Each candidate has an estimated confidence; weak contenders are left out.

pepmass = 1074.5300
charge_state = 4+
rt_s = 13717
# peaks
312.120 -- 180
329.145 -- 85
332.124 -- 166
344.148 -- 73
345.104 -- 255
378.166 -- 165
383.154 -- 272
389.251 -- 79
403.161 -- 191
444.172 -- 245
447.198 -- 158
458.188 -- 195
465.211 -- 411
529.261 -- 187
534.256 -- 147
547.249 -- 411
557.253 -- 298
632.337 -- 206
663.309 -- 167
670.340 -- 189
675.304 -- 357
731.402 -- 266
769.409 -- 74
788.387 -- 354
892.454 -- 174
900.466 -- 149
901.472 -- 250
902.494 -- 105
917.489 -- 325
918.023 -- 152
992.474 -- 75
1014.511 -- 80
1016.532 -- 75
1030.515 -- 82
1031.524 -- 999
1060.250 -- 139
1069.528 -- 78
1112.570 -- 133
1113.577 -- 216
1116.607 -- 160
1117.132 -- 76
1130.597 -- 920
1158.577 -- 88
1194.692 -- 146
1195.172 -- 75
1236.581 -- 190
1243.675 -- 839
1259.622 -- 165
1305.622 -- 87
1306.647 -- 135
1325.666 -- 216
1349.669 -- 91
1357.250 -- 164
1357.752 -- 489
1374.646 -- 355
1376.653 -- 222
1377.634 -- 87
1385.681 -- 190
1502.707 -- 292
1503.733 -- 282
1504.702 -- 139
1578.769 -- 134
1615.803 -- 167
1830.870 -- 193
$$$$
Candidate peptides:
#1 [+42.0106]-VTGLLSQSDSKSSKLTKDFSALESQLQDTQELLQEENR (confidence 0.85)
Formula: C181H300N50O70
Monoisotopic mass: 4294.1452 Da
Error: -12.6 ppm
Intensity explained: 18%
Bonds covered: 9 of 37
Source protein: Myosin-9 (MYH9, P35579)
Taxon: Homo sapiens
Neutral mass: 4294.091 Da
Order not fixed by the main ion series: V1-E23, S24-Q25, T29-E31, E35-R38
Peak labels:
y4 547.249
y5 675.304
y6 788.387
y7 901.472
y10 1259.622
y11 1374.646
y12 1502.707
y13 1615.803
y15 1830.870

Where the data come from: The sample was sourced from Homo sapiens. Fragmentation by HCD.